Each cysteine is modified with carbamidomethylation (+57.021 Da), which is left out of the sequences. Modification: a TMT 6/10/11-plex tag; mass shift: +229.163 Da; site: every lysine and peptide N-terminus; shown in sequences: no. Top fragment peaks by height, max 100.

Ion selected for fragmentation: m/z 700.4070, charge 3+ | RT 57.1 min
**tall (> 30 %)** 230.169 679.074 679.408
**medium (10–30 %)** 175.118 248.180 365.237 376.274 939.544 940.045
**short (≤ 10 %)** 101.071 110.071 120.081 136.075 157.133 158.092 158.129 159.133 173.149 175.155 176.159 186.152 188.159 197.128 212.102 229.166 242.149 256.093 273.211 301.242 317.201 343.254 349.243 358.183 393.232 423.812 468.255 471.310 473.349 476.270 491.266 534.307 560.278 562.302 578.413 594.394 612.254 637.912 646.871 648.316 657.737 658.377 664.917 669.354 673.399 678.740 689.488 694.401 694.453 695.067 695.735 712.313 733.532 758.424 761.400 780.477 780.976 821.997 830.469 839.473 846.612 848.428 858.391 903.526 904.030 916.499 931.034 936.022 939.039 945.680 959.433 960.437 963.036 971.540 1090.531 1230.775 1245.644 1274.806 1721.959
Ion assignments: imm Q at 101.071, imm Y at 136.075, tag ion at 230.169, a1 at 365.237, y1 at 376.274, b1 at 393.232, y3++ at 423.812, y4++ at 473.349, b2-CH4SO at 476.270, y7++ at 594.394, y8++ at 637.912, b4-CH4SO at 648.316, prec-CH4SO+++ at 679.074, prec-CH4SO+++ iso1 at 679.408, prec-H2O+++ at 694.401, y9++ at 694.453, b4 at 712.313, y2 at 733.532, b5-CH4SO at 761.400, y11++ at 780.477, y11++ iso1 at 780.976, y3 at 846.612, b6-CH4SO at 848.428, y4 at 945.680, b9-CH4SO at 1090.531, y8 at 1274.806
Hits:
- YM[Oxidation]GDLSGGQVLKK [0.99]
Calculated monoisotopic mass: 2098.2065 Da; Intensity explained: 64%; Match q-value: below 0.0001; Stretches of unproven order: G3-D4, G7-Q9

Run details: Sampled organism(s): Mus musculus. Recorded for this sample: material: CD4+ T cell blasts; extract: streptavidin affinity purification; mixed: p110δ-AviTag vs control pull-down, unstimulated vs TCR-stimulated. Enzyme used for proteolysis: trypsin. Spectra from Q Exactive Plus, fragmentation method HCD.